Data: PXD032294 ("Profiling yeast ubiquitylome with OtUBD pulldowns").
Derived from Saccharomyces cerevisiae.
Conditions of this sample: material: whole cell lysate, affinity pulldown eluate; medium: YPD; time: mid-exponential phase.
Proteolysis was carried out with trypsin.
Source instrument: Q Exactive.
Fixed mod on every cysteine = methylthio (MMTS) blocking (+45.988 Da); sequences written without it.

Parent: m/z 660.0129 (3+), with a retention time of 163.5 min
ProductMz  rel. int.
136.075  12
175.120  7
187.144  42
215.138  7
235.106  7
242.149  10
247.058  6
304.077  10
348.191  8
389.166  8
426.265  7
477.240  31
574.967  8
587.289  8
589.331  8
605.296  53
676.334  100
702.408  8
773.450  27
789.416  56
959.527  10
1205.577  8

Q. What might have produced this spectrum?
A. {"YALQLLAPCGILAQTSNR": "almost certain, 99%"}

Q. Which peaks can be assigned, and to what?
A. 136.075 Imm-Y; 175.120 y1; 235.106 b2; 242.149 int LQ; 304.077 int PCG; 348.191 b3; 426.265 int ALQL; 477.240 y4; 587.289 y5-18; 589.331 b5; 605.296 y5; 676.334 y6; 702.408 b6; 773.450 b7; 789.416 y7; 959.527 y9; 1205.577 y11